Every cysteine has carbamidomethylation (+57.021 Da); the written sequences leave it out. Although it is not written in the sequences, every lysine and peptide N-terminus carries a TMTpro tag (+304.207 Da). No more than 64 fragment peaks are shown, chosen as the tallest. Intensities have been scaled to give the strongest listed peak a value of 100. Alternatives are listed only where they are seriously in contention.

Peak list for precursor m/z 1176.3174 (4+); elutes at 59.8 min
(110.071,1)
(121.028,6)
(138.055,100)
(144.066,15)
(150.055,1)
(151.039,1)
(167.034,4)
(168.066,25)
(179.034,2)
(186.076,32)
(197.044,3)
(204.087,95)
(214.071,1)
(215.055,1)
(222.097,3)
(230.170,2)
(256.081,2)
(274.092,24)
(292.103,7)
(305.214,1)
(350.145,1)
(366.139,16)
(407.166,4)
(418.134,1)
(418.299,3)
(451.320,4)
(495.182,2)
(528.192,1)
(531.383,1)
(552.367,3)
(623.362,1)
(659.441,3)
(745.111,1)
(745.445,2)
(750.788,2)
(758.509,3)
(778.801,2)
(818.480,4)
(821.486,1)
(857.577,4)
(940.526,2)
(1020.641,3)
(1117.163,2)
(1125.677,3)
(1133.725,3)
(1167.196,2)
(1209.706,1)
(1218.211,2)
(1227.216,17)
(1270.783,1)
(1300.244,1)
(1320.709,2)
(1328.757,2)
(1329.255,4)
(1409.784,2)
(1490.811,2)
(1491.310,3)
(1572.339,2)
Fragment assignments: y1 +K = 451.320; y2 +T = 552.367; b1 +L = 418.299; b2 +L = 531.383; b3 +Q = 659.441; b4 +V = 758.509; b5 +V = 857.577; b6 +Y = 1020.641; b7 +L = 1133.725; b8 +H = 1270.783; HexNAc fragment = 138.055; HexNAc fragment = 144.066; HexNAc-2H2O = 168.066; HexNAc-H2O = 186.076; HexNAc = 204.087; NeuAc-H2O = 274.092; NeuAc = 292.103; HexHexNAc = 366.139; Hex2HexNAc = 528.192; Y0^3+ = 750.788; Y1^3+ = 818.480; Y0^2+ = 1125.677; Y1^2+ = 1227.216; Y1+Fuc^2+ = 1300.244; Y2^2+ = 1328.757; Y3^2+ = 1409.784; Y4^2+ = 1490.811; immonium H = 110.071; whole tag = 305.214; Y2^2+ 13C = 1329.255; Y4^2+ 13C = 1491.310
Proposed peptide: LLQVVYLHSNNITK carrying about 2450 Da of N-glycan of unsettled composition, taking the precursor as the M+2 isotope peak, fairly confident

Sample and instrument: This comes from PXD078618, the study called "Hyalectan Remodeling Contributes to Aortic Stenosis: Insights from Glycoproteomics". The specimen is from Homo sapiens. Recorded for this sample: material: aortic valve leaflet; extract: guanidine HCl extract, glycopeptide enriched (HILIC-Z); multiplexed groups: control valve, noncalcified and calcified regions of diseased valve, pooled reference. Protein cleavage by trypsin. Fragmentation: HCD; instrument: Orbitrap Ascend.